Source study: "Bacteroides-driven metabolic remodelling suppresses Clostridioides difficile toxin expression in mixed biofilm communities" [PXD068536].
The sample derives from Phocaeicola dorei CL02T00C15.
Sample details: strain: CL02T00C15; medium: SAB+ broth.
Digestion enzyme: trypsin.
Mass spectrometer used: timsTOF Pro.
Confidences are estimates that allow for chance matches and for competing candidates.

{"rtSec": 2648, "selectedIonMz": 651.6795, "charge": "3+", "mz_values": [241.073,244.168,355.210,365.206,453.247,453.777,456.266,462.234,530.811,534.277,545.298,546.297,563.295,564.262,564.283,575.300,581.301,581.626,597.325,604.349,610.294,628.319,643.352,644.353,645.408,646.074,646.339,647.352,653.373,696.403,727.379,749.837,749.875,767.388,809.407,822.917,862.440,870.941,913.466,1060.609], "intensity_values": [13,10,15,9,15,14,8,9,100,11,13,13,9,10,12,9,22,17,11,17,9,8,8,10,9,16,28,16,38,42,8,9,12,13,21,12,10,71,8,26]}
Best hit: VIPEKELSTFYTSVDPK [fairly high]
Elemental formula: C90H141N19O29; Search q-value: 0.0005; Measured neutral mass: 1952.017 Da; Order not shown by the fragments: V1-I2, P3-E6, L7-F10, S13-D15, P16-K17
Peak identities: 244.168 is y2, 545.298 is y5, 564.262 is y10-NH3^2, 597.325 is PEKEL internal, 646.339 is y6, 696.403 is b6, 809.407 is y7, 862.440 is y15-NH3^2, 870.941 is y15^2